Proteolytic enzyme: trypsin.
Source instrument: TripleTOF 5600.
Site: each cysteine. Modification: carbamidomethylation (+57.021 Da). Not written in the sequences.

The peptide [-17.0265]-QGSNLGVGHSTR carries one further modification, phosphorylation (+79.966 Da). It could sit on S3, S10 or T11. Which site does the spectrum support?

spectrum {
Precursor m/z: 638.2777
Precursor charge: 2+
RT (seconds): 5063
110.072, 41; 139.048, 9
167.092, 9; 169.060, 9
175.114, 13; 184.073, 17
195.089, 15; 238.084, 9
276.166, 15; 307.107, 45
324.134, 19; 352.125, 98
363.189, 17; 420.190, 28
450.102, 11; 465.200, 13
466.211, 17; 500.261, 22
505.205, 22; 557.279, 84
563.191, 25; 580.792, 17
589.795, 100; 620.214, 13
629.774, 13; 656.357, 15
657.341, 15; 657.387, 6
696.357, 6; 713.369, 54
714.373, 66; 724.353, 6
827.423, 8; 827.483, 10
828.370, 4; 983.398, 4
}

The ions y4 at 500.261, y5 at 557.279 and y7 at 713.369 fit S3 and not S10. Placement on S3 fits y4 at 500.261, y5 at 557.279 and y7 at 713.369; placement on T11 does not. Site = S3; peptide = [-17.0265]-QGS[+79.9663]NLGVGHSTR.

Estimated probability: 99%
Peak assignments:
  276.166 y2
  500.261 y4
  557.279 y5
  656.357 y6
  713.369 y7
  169.060 b2
  450.102 b4
  563.191 b5
  620.214 b6
  238.084 b3-H3PO4
  352.125 b4-H3PO4
  629.774 precursor-NH3(2+)
  167.092 internal GH-CO
  195.089 internal GH
  110.072 imm. H